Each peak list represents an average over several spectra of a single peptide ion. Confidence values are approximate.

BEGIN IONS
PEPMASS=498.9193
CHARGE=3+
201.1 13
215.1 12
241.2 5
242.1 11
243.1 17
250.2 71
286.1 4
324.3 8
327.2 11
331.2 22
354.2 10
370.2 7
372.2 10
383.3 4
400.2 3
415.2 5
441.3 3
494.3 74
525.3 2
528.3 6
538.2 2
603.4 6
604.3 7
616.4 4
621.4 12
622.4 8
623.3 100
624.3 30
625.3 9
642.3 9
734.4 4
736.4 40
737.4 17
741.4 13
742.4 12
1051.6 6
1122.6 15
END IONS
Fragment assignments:
331.2 → y3 +VGR
494.3 → y4 +Y
623.3 → y5 +E
736.4 → y6 +I
1051.6 → y9 +SEV
1122.6 → y10 +A
215.1 → y2-17
242.1 → b3-18
243.1 → b3-17
642.3 → b7-18
741.4 → b8-18
624.3 → y5 isotope
737.4 → y6 isotope
Peptide: GDSLASEVIEYVGR (0.90)
Backbone bonds with an ion: 6 of 13; Protein match: DNA-binding transcriptional dual regulator NagC (nagC, P0AF20); Location: 307-320; Organism: Escherichia coli; Order not shown by the fragments: G1-L4, S6-V8, V12-R14

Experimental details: The material is from Escherichia coli. The data were collected using HCD fragmentation. Fragment tolerance: 0.5 m/z.